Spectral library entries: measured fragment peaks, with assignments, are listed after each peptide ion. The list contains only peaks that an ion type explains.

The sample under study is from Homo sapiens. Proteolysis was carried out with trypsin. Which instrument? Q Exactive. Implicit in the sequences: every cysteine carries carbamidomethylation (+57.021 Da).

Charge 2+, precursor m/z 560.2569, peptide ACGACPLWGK
-----
[147.112, 14] y1
[159.092, 5] immonium W
[204.079, 13] a2
[204.133, 20] y2
[211.143, 5] int(PL)
[218.059, 4] int(CG)
[232.074, 20] b2
[289.096, 30] b3
[371.174, 7] int(CPL)
[390.213, 41] y3
[397.221, 7] int(PLW)
[557.254, 5] int(CPLW)
[600.349, 69] y5
[743.356, 4] y6-17
[760.379, 28] y6
[831.409, 11] y7
[888.436, 100] y8
[1048.465, 8] y9
-----
Confidence: 0.99

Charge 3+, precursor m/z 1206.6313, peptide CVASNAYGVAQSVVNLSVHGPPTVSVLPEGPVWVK
-----
[232.111, 21] a2
[260.106, 19] b2
[331.142, 14] b3
[344.156, 4] int(ASNA)
[432.261, 6] y3
[586.228, 18] b6-17
[603.255, 14] b6
[685.403, 16] y6
[749.294, 4] b7-17
[766.321, 4] b7
[899.993, 8] y17^2
[905.383, 5] b9-17
[911.497, 44] y8
[922.406, 5] b9
[1024.578, 10] y9
[1106.621, 4] y21^2
[1210.690, 10] y11
[1249.217, 7] y24^2
[1313.239, 5] y25^2
[1502.731, 5] b15-18
[1507.840, 4] y14
[1604.913, 12] y15
[1605.904, 14] y15+i
[1661.922, 24] y16
[1798.970, 14] y17
[2098.153, 5] y20
[2311.281, 17] y22
[2608.424, 15] y25-17
[2696.474, 100] y26
[2795.546, 18] y27
[2852.573, 77] y28
[3015.648, 73] y29
[3086.688, 23] y30
[3358.787, 15] y33
-----
Confidence: 0.99

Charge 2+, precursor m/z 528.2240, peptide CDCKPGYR
-----
[175.118, 9] y1
[248.068, 2] a2
[258.054, 1] b2-18
[276.064, 13] b2
[289.132, 8] int(CK)
[382.180, 1] y6-17^2
[395.201, 4] y3
[408.100, 2] a3
[436.093, 15] b3
[475.228, 7] y4-17
[492.255, 100] y4
[519.217, 4] parent-18^2
[620.349, 15] y5
[780.380, 39] y6
[895.404, 10] y7
[1055.434, 58] parent
-----
Confidence: 0.99

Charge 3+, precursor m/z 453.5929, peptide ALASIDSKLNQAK
-----
[147.113, 26] y1
[157.133, 100] a2
[185.128, 30] b2
[201.123, 9] y2-17
[218.149, 6] y2
[394.734, 15] y7^2
[460.248, 7] y4
[573.335, 30] y5
[701.436, 5] y6
[788.464, 35] y7
[903.487, 87] y8
[1016.570, 19] y9
[1103.603, 38] y10
[1156.630, 8] y11-18
[1174.644, 100] y11
-----
Confidence: 0.99